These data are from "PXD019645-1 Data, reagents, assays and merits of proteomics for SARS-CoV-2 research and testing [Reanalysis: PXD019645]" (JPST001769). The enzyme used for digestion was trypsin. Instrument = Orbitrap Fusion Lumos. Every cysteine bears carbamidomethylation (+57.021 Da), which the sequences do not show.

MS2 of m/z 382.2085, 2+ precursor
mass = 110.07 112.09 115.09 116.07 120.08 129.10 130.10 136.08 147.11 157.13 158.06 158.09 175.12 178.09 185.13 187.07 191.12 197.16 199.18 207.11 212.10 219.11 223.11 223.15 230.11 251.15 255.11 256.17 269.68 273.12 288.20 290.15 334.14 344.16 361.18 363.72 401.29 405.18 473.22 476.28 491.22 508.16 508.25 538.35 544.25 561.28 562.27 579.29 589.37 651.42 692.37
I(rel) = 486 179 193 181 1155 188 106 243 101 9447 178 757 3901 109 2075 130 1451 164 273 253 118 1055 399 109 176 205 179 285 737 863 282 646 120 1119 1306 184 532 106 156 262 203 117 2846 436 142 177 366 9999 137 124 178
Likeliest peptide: AIAFADR
Conf.: confident, 99%
Close rivals: none found
Formula: C34H54N10O10
Calculated monoisotopic mass: 762.4024 Da
Mass error: +0.0 ppm
Precursor neutral mass: 762.402 Da
Stretches of unproven order: none
Fragment assignments: Imm-R-NH3 at 112.09 | Imm-F at 120.08 | a2 at 157.13 | y1-NH3 at 158.09 | y1 at 175.12 | b2 at 185.13 | int. AD at 187.07 | int. AF-CO at 191.12 | int. AF at 219.11 | b3 at 256.17 | y2-NH3 at 273.12 | y2 at 290.15 | int. FAD at 334.14 | y3-NH3 at 344.16 | y3 at 361.18 | int. AFAD at 405.18 | y4-NH3 at 491.22 | y4 at 508.25 | y5-H2O at 561.28 | y5-NH3 at 562.27 | y5 at 579.29 | y6 at 692.37